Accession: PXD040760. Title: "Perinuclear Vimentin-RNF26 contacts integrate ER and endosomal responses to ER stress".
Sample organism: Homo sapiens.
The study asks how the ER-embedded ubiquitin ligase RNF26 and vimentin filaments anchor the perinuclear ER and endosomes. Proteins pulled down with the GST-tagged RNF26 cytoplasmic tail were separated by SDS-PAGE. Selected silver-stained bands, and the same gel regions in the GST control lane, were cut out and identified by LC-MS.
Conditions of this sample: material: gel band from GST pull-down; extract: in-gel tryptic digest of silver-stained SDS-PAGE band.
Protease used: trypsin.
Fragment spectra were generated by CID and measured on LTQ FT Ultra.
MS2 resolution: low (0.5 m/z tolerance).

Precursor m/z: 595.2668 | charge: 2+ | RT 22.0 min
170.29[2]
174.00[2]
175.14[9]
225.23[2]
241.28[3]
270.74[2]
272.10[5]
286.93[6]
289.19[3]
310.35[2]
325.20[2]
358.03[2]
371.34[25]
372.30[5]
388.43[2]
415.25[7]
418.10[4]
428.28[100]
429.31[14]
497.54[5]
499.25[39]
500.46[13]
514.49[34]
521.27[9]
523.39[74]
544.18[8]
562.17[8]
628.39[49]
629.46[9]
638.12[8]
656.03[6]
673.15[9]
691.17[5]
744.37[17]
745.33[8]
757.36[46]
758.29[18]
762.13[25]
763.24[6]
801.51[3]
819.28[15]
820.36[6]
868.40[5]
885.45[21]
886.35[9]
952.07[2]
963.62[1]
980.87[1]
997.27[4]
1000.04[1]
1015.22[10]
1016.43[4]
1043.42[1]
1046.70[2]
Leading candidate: GSC(cam)QEEAGPVR
How sure: near certain
Error: -0.2 ppm
Matched intensity: 79%
Bonds covered: 8 of 10
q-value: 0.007
Source protein: Calpain-15 (CAPN15, O75808)
Order not shown by the fragments: G1-S2, P9-V10
Fragment matches: 175.14: y1, 286.93: b3-H2O, 371.34: y3, 372.30: y3 M+1, 415.25: b4-H2O, 428.28: y4, 429.31: y4 M+1, 499.25: y5, 523.39: y9++, 544.18: b5-H2O, 562.17: b5, 628.39: y6, 629.46: y6 M+1, 673.15: b6-H2O, 691.17: b6, 744.37: b7-H2O, 757.36: y7, 758.29: y7 M+1, 762.13: b7, 763.24: b7 M+1, 819.28: b8, 820.36: b8 M+1, 868.40: y8-NH3, 885.45: y8, 886.35: y8 M+1